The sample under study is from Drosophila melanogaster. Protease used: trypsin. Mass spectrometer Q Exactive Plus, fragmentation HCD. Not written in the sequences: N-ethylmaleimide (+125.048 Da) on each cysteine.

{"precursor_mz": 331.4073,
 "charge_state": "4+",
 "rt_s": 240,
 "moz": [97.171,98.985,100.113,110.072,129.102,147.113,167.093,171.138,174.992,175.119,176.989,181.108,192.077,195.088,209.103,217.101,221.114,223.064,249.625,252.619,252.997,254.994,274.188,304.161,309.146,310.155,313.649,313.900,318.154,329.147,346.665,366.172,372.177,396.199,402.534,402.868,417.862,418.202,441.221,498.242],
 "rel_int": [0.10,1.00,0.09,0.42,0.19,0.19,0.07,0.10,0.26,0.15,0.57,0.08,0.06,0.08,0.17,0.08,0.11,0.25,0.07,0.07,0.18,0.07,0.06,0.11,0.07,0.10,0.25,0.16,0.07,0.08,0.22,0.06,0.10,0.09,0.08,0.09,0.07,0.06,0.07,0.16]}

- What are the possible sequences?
  AHADHVGHGHER (prob. 99%)

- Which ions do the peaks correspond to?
  110.072 is imm H | 175.119 is y1 | 181.108 is a2 | 209.103 is b2 | 221.114 is y3^2 | 249.625 is y4^2 | 304.161 is y2 | 309.146 is y5-H2O^2 | 310.155 is y8^3 | 313.649 is y11^4 | 313.900 is y11^4+i | 318.154 is y5^2 | 346.665 is y6^2 | 372.177 is y10^3 | 396.199 is y7^2 | 417.862 is y11^3 | 441.221 is y3 | 498.242 is y4